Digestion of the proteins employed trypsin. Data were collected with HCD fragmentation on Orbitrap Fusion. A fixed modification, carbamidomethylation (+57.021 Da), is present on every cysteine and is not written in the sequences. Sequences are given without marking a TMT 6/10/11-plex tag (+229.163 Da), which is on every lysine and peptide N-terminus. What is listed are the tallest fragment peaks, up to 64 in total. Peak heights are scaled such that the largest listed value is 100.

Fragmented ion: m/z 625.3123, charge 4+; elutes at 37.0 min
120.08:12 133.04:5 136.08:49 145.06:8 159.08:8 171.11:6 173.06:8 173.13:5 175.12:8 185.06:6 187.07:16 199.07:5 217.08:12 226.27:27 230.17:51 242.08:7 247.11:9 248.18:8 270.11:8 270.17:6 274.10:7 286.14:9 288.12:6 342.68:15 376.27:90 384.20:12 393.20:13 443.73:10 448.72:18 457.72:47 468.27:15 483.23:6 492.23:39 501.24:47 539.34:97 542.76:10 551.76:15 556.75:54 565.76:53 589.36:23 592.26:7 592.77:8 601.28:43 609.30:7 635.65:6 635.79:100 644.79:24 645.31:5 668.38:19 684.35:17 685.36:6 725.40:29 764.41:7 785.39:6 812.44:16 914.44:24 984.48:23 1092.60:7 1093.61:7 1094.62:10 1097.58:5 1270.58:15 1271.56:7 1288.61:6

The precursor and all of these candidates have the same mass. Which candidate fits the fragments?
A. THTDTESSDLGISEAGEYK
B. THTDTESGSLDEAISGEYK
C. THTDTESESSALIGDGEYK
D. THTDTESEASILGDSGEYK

Candidate D.

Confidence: 0.99
Fragment ions: 376.27 y1, 539.34 y2, 270.17 y2++, 668.38 y3, 725.40 y4, 812.44 y5, 984.48 y7, 542.76 y18++++, 468.27 b2, 684.35 b4, 342.68 b4++, 785.39 b5, 393.20 b5++, 914.44 b6, 457.72 b6++, 501.24 b7++, 565.76 b8++, 601.28 b9++, 644.79 b10++, 384.20 b5-H2O++, 448.72 b6-H2O++, 492.23 b7-H2O++, 556.75 b8-H2O++, 1270.58 b10-H2O, 635.79 b10-H2O++, 145.06 int SG, 159.08 int AS, 171.11 int LG, 173.06 int GD, 187.07 int GE, 199.07 int TD-H2O, 217.08 int TD, 270.11 int SEA-H2O, 274.10 int SGE, 286.14 int LGD, 288.12 int SEA, 136.08 Y immonium, 230.17 whole tag